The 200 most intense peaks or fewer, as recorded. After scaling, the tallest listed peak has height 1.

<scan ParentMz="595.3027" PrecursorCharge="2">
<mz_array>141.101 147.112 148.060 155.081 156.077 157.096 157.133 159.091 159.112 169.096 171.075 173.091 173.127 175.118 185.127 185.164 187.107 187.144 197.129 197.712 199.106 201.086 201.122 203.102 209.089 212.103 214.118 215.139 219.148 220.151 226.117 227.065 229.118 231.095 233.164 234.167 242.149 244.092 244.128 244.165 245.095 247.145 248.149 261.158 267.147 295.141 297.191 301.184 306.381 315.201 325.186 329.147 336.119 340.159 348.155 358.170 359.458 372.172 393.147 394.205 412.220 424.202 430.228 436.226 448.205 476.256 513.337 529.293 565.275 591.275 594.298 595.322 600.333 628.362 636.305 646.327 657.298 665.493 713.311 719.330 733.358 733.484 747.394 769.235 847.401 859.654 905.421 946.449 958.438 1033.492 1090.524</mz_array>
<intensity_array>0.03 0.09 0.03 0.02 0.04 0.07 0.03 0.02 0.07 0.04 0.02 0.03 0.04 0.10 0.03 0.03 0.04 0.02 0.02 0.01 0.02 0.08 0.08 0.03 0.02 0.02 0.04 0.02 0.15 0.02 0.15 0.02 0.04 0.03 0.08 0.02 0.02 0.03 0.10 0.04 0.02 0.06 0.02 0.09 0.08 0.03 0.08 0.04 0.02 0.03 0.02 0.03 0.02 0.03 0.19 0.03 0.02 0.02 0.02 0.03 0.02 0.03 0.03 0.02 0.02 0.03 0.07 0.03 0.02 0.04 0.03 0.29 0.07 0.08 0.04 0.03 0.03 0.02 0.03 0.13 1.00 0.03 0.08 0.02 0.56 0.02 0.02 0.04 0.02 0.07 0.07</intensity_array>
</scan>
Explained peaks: {"141.10": "internal PA-CO", "157.10": "b2", "159.11": "internal SV-CO", "169.10": "internal PA", "173.09": "internal AE-CO", "175.12": "y1", "187.11": "internal SV", "201.09": "internal AE", "212.10": "internal NP", "214.12": "internal VN", "226.12": "b3-H2O", "244.09": "internal EN", "244.13": "b3", "325.19": "b4-H2O", "358.17": "internal GSVN", "424.20": "y7++", "436.23": "y3", "565.28": "y4", "636.31": "y5", "733.36": "y6", "847.40": "y7", "1033.49": "y9", "1090.52": "y10"}
Best hit: VGSVNPAENFR
Assignment confidence: very strong, 99%
Modifications: none
Chemical formula: C51H80N16O17
Monoisotopic mass: 1188.5887 Da
Mass error: +1.8 ppm
Share of listed intensity explained: 47%
Cleavages seen: 9 of 10
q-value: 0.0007
Protein match: X-ray repair cross-complementing protein 5 (XRCC5, P13010)
Position in protein: 589-599
Neutral mass: 1188.591 Da
Peptide ends: one end was not made by the enzyme

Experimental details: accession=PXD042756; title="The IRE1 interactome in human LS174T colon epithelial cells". The sample analysed here came from Homo sapiens. Enzyme: trypsin. MS/MS acquired on Q Exactive. Peaks come from MaxQuant's processed lists, in which most multiply charged fragments are given as 1+.